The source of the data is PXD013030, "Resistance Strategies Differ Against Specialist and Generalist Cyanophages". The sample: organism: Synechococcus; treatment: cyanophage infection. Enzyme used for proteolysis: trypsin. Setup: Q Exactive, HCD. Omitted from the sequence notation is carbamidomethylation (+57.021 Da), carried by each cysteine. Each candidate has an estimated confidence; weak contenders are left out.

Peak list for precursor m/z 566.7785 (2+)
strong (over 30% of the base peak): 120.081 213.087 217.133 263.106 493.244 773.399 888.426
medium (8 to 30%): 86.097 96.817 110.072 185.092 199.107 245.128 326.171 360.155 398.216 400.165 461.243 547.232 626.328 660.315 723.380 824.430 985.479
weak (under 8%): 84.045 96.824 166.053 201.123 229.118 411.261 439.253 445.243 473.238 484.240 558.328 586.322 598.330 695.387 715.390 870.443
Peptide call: FPDLLFHPM[Oxidation] - 99%
PTMs: oxidation on M9; Elemental formula: C55H77N11O13S; Mass error: +0.1 ppm; Cleavages seen: 8 of 8; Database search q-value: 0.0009; Measured neutral mass: 1131.542 Da; Peptide ends: one end was not made by the enzyme
Peak identities: imm. L/I = 86.10, imm. H = 110.07, imm. F = 120.08, y1 = 166.05, int. PD-CO = 185.09, y2-CH4SO = 199.11, int. DL-CO = 201.12, int. PD = 213.09, a2 = 217.13, int. DL = 229.12, b2 = 245.13, y2 = 263.11, int. PDL = 326.17, b3 = 360.16, int. LFH = 398.22, y3 = 400.17, int. PDLL = 439.25, a4 = 445.24, y8-CH4SO(2+) = 461.24, b4 = 473.24, y8-H2O(2+) = 484.24, y8(2+) = 493.24, y4 = 547.23, a5 = 558.33, b5 = 586.32, y5 = 660.32, int. PDLLFH = 723.38, y6 = 773.40, y7-CH4SO = 824.43, b7 = 870.44, y7 = 888.43, y8 = 985.48